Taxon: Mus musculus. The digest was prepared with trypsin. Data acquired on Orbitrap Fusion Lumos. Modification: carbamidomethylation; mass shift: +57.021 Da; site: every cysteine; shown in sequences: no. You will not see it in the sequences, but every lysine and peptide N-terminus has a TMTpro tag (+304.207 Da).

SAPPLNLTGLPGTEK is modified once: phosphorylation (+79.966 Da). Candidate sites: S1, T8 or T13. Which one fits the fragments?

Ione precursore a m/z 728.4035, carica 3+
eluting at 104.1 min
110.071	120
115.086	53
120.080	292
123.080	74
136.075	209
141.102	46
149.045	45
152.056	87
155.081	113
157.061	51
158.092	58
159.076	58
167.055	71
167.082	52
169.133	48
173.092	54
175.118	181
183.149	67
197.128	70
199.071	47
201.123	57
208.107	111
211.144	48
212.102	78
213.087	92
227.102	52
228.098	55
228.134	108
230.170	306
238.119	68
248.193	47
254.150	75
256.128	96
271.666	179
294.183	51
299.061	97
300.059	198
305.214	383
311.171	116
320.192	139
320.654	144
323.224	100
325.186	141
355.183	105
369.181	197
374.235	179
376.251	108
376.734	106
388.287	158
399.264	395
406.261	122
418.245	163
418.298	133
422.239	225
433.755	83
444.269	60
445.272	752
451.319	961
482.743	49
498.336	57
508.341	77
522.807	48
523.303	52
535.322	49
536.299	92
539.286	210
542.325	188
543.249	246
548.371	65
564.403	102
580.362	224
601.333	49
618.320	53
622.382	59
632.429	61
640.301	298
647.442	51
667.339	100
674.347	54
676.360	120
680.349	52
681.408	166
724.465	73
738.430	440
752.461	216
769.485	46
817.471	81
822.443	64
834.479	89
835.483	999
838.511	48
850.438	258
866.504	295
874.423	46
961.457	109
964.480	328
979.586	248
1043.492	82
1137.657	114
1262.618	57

Supporting ion data: b3 at 640.301, b5 at 850.438 and b6 at 964.480. Fit: S1, not T8. A fit to y4 at 738.430, y5 at 835.483 and b6 at 964.480 is obtained with S1 and not with T13. The modification sits at S1, so the peptide is S[Phospho]APPLNLTGLPGTEK.

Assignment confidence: 0.99
Identified fragments: {"451.319": "y1", "580.362": "y2", "681.408": "y3", "738.430": "y4", "835.483": "y5", "418.245": "y5++", "543.249": "b2", "640.301": "b3", "850.438": "b5", "964.480": "b6", "817.471": "y5-H2O", "445.272": "b2-H3PO4", "542.325": "b3-H3PO4", "752.461": "b5-H3PO4", "866.504": "b6-H3PO4", "979.586": "b7-H3PO4", "1137.657": "b9-H3PO4", "822.443": "a5", "155.081": "internal PG", "159.076": "internal TG", "183.149": "internal PL-CO", "211.144": "internal PL", "228.134": "internal LN", "238.119": "internal PGT-H2O", "256.128": "internal PGT", "325.186": "internal PLN", "422.239": "internal PPLN", "535.322": "internal PPLNL", "305.214": "intact tag"}